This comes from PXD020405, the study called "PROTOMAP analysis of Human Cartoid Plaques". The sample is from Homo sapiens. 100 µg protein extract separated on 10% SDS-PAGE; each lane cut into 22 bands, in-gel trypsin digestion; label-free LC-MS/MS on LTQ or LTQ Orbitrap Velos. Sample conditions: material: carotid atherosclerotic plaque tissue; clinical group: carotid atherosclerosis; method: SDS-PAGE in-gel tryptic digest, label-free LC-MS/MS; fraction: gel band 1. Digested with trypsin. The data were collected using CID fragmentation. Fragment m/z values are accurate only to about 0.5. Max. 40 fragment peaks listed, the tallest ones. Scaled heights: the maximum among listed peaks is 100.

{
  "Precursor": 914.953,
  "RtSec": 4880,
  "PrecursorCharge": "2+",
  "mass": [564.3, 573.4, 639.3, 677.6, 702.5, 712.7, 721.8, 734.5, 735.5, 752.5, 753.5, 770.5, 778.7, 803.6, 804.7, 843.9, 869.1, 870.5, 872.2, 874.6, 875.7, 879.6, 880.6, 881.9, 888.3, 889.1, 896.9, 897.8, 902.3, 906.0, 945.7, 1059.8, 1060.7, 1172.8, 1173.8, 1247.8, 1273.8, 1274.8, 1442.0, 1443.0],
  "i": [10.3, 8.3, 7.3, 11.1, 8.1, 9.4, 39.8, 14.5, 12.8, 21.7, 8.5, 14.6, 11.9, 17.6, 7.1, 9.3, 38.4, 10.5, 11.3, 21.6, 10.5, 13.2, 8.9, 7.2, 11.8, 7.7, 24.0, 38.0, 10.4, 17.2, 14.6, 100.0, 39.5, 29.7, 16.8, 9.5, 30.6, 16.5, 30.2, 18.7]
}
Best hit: E[+57.0215]SNPATINAATELDTPK [0.50] / [+57.0215]-ESNPATINAATELDTPK [0.20]
Same sequence; the site is what is uncertain.
What each peak is, assuming the first: 573.4 y5 | 639.3 b6-H2O | 702.5 y6 | 712.7 y14-H2O^2 | 721.8 y14^2 | 752.5 b7-H2O | 770.5 b7 | 778.7 y15^2 | 803.6 y7 | 804.7 y7 iso1 | 874.6 y8 | 875.7 y8 iso1 | 906.0 precursor-H2O^2 | 945.7 y9 | 1059.8 y10 | 1060.7 y10 iso1 | 1172.8 y11 | 1173.8 y11 iso1 | 1273.8 y12 | 1274.8 y12 iso1 | 1442.0 y14 | 1443.0 y14 iso1